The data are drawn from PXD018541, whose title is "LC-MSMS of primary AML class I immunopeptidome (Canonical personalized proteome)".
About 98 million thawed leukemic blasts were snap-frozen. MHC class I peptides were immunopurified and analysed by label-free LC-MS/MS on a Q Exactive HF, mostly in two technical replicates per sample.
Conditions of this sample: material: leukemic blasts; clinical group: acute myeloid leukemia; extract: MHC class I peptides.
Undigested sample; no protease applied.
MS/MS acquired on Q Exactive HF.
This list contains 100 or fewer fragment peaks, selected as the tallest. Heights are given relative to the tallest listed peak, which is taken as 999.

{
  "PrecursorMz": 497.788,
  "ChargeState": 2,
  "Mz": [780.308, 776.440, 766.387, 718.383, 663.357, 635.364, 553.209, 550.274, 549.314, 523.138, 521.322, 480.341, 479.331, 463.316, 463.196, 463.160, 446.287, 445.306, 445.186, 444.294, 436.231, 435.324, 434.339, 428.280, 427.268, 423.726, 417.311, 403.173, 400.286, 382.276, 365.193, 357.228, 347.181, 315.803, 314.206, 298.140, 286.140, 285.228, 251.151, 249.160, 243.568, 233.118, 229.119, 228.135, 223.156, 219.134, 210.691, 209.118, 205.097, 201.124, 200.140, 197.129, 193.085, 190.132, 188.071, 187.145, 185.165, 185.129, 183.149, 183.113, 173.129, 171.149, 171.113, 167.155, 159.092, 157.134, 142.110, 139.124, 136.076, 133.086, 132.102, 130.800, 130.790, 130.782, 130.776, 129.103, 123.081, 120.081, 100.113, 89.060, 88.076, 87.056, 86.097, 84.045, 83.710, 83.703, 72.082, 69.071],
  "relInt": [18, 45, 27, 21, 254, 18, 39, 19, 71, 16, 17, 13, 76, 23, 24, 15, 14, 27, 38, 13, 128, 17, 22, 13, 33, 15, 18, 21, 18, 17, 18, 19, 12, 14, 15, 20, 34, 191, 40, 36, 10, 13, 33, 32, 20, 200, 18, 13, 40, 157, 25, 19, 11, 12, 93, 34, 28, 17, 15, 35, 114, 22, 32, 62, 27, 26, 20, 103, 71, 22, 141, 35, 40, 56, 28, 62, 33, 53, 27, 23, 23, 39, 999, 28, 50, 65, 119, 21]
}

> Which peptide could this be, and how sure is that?
HLNALNISL
Certainty: confident, 99%

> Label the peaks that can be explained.
86.097: imm(L/I), 87.056: imm(N), 132.102: y1, 157.134: internal AL-CO, 185.129: internal AL, 200.140: internal LN-CO, 201.124: y2-H2O, 219.134: y2, 223.156: a2, 228.135: internal LN, 251.151: b2, 314.206: y3-H2O, 347.181: b3-H2O, 365.193: b3, 423.726: b8-NH3²⁺, 436.231: b4, 521.322: a5, 549.314: b5, 635.364: a6, 663.357: b6, 776.440: b7

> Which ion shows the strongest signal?
m/z 86.097 is identified as imm(L/I), representing the immonium ion of leucine or isoleucine.

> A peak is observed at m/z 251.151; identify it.
The peak at m/z 251.151 comes from b2, that is, the first 2 residues (HL), charge 1+.